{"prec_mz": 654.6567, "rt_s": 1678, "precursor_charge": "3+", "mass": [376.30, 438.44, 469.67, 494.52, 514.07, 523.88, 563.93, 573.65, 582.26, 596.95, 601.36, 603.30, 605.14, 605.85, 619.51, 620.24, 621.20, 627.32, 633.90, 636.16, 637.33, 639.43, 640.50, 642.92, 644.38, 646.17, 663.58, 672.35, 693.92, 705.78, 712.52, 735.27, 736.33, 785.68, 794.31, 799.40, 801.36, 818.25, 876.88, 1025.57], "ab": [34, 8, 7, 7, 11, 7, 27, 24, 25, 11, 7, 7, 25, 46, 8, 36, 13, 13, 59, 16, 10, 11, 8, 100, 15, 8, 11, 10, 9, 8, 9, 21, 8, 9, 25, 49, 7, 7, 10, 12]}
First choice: [TMT6plex]-YVFC[Carbamidomethyl]PETTDDEK[TMT6plex] (prob. 0.99)
Mods: a TMT 6/10/11-plex tag on the N-terminus, carbamidomethylation on C4 and a TMT 6/10/11-plex tag on K12
Calculated mass: 1960.9494 Da
Bond coverage: 8 of 11
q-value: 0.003
Species: Homo sapiens
Order not shown by the fragments: V2-F3, P5-E6, D10-E11
Fragment assignments:
  799.40 b4+
  620.24 y3+
  376.30 y1+
  563.93 b7++
  794.31 b11++
  582.26 y8++
  735.27 y4+
  621.20 y3+ iso1
  1025.57 b6+
  639.43 b3+
  785.68 y11++
  736.33 y4+ iso1
  603.30 y3-NH3+
  469.67 y6++

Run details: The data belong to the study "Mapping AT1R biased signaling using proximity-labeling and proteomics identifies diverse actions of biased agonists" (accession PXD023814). Sample origin: Homo sapiens. The sample: material: cells (streptavidin-enriched proximity-labeled proteins); genotype: doxycycline-inducible AT1R-APEX overexpression; extract: biotin-streptavidin enrichment; method: TMT multiplexed labeling, Orbitrap. Protease used: trypsin. Peptide fragmentation: CID. Low-resolution MS/MS; allow 0.5 m/z on fragment masses.